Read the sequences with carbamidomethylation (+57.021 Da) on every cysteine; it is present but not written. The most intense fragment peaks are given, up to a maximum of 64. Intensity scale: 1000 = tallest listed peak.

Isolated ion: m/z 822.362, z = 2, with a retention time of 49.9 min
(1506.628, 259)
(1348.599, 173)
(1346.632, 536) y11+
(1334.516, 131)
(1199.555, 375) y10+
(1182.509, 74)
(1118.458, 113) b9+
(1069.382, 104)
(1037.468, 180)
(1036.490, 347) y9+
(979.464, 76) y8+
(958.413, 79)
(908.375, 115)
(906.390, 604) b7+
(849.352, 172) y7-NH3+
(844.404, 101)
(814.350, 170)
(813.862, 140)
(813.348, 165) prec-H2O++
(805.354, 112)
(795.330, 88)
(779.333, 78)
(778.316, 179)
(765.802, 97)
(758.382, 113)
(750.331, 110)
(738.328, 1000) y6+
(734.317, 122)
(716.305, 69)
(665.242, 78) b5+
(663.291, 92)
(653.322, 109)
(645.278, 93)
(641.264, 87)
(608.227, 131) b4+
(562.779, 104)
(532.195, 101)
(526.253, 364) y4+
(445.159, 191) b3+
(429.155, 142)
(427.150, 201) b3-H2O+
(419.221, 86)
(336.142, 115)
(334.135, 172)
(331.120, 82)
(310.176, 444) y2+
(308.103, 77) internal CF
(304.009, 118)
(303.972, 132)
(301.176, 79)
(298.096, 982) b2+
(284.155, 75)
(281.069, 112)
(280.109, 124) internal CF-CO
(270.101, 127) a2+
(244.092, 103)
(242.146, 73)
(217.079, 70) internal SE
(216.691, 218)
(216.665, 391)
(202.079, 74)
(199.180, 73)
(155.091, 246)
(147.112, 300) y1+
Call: HCFYGLQPDSEYK
Posterior probability: 0.99
Modified residues: only the fixed ones | Molecular formula: C74H102N18O23S | Bond coverage: 8 of 12 | Source protein: Collagen alpha-1(XIV) chain (COL14A1, E1BA17) | Taxon: Bos taurus | Precursor neutral mass: 1642.709 Da

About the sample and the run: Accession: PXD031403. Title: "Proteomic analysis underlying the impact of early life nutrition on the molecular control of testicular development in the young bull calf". The analysed material came from Bos taurus. Digestion enzyme: trypsin. These are HCD spectra acquired on Q Exactive.